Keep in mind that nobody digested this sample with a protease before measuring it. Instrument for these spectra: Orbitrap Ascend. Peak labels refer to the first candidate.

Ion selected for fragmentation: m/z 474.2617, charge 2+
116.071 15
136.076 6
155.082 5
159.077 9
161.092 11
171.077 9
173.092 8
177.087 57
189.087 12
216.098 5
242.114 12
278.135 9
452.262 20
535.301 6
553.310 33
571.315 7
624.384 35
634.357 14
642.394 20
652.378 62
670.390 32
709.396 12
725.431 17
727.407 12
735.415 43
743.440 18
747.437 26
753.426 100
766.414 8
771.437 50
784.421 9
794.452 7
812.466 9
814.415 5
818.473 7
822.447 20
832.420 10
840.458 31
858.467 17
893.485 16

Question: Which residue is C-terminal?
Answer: A = alanine.

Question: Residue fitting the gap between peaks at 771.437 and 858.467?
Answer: A residue mass of 87.032, that of serine (S), matches the observed gap of 87.030.

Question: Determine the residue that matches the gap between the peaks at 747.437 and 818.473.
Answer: That is a gap of 71.036, so it matches alanine (A) (residue mass 71.037).

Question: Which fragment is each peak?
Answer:
| m/z | ion |
|---|---|
| 177.087 | y(2) |
| 278.135 | y(3) |
| 634.357 | y(6) |
| 747.437 | y(7) |
| 818.473 | y(8) |
| 571.315 | b(5) |
| 670.390 | b(6) |
| 771.437 | b(7) |
| 858.467 | b(8) |
| 159.077 | y(2)-H2O |
| 452.262 | b(4)-H2O |
| 553.310 | b(5)-H2O |
| 652.378 | b(6)-H2O |
| 753.426 | b(7)-H2O |
| 840.458 | b(8)-H2O |
| 173.092 | a(2) |
| 642.394 | a(6) |
| 743.440 | a(7) |
| 161.092 | internal TS-CO |
| 171.077 | internal TS-H2O |
| 189.087 | internal TS |

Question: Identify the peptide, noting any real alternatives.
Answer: EAIRTVTSA
Conf.: near certain
Not ruled out: none in contention